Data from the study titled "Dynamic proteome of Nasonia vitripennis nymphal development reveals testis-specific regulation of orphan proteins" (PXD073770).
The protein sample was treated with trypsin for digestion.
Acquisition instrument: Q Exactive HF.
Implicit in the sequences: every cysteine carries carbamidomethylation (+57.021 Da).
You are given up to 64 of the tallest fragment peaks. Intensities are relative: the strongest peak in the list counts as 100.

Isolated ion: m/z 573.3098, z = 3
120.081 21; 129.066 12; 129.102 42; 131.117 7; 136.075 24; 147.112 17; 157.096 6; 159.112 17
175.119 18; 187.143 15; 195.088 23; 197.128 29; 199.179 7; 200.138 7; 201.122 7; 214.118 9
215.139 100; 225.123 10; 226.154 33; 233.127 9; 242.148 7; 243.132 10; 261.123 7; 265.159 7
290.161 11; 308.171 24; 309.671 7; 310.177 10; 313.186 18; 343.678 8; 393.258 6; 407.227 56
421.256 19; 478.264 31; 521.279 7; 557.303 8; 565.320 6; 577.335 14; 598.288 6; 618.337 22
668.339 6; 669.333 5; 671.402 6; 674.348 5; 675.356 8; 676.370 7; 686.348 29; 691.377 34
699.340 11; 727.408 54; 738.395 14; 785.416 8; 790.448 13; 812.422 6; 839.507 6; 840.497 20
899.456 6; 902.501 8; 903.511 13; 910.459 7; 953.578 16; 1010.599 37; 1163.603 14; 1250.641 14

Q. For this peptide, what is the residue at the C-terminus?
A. Lysine, i.e. K.

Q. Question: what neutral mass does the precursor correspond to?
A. The calculation (m/z − 1.00728) × 3 returns 1716.908 Da.

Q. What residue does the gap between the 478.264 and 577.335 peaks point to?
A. Peak-to-peak difference 99.071; matches valine (V), residue mass 99.068.

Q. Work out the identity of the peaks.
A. y1 147.112, y2 310.177, y3 407.227, y4 478.264, y5 577.335, y6 691.377, y7 790.448, y10 1163.603, y11 1250.641, y13++ 738.395, b2 243.132, y1-H2O 129.102, y6-NH3 674.348, b2-H2O 225.123, b8-H2O 910.459, a2 215.139, int(PKS) 313.186, int(PKSPF) 557.303, int(PKSPFE) 686.348, imm F 120.081, imm Y 136.075

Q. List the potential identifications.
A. EIPKSPFEVNVAPYK
Confidence: 99%

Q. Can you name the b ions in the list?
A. b2.